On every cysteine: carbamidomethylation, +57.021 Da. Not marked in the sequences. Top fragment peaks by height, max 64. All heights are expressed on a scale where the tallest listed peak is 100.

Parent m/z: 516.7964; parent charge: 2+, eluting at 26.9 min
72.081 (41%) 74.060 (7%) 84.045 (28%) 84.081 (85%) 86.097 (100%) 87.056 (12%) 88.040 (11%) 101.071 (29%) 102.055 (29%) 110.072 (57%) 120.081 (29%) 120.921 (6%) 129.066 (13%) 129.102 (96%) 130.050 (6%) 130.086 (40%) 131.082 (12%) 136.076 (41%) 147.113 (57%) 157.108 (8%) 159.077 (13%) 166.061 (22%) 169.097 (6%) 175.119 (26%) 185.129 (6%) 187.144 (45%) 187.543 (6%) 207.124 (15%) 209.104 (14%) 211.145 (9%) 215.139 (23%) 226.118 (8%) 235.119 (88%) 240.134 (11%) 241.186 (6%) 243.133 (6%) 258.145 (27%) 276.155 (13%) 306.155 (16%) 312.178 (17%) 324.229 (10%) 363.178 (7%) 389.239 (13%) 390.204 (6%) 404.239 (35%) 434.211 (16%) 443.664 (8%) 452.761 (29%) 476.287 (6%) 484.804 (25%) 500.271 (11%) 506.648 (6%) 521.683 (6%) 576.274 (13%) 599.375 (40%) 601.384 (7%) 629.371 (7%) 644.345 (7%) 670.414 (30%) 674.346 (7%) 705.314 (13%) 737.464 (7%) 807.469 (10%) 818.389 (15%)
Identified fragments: 147.11 [y_1 +K], 276.16 [y_2 +E], 389.24 [y_3 +L], 599.38 [y_5 +PL], 670.41 [y_6 +A], 807.47 [y_7 +H], 404.24 [y_7++], 452.76 [y_8++ +P], 129.07 [b_2 +GA], 226.12 [b_3 +P], 363.18 [b_4 +H], 434.21 [b_5 +A], 644.35 [b_7 +PL], 129.10 [y_1-H2O], 130.09 [y_1-NH3], 258.15 [y_2-H2O], 101.07 [a_2], 306.16 [internal APH], 324.23 [internal PLL], 84.05 [immonium E-H2O], 84.08 [immonium K-NH3], 86.10 [immonium L/I], 102.06 [immonium E], 110.07 [immonium H]
ID: GAPHAPLLEK [high]
Formula: C47H77N13O13 | Theoretical neutral mass: 1031.5764 Da | Precursor mass error: +1.8 ppm | Cleavages seen: 7 of 9 | Residues the ladder does not order: G1-A2, P6-L7

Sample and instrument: The proteins were cleaved with trypsin. The instrument in this experiment was Q Exactive; ions were fragmented by HCD.